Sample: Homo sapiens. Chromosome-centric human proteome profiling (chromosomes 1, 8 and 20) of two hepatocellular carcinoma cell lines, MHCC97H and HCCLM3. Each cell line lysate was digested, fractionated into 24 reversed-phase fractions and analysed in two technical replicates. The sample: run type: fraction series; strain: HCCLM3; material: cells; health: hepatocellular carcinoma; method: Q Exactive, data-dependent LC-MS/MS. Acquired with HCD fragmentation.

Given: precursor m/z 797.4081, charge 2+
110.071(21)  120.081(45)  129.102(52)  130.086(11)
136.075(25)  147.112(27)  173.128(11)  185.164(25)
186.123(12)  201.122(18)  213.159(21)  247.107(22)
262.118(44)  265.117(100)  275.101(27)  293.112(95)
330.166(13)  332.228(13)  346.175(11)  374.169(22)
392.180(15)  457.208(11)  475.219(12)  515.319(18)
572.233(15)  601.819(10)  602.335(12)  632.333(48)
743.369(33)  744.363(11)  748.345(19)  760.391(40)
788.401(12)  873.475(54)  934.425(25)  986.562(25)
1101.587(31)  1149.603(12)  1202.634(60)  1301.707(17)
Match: EYVTDLLQGNEGKK
Probability: 0.99
Modifications: none
Chemical formula: C69H112N18O25
Precursor mass error: -1.9 ppm
Intensity explained: 72%
Source protein: Activating signal cointegrator 1 (TRIP4, Q15650)
Residues: 47-60
Species: Homo sapiens
Residues the ladder does not order: E1-Y2, G9-E11, G12-K13
Identified fragments: 147.11 is y1+, 332.23 is y3+, 632.33 is y6+, 760.39 is y7+, 873.48 is y8+, 986.56 is y9+, 1101.59 is y10+, 1202.63 is y11+, 601.82 is y11++, 1301.71 is y12+, 293.11 is b2+, 392.18 is b3+, 129.10 is y1-H2O+, 130.09 is y1-NH3+, 743.37 is y7-NH3+, 275.10 is b2-H2O+, 374.17 is b3-H2O+, 475.22 is b4-H2O+, 265.12 is a2+, 788.40 is precursor-H2O++, 173.13 is int. VT-CO, 186.12 is int. GK, 201.12 is int. VT, 330.17 is int. TDL, 136.08 is Y immonium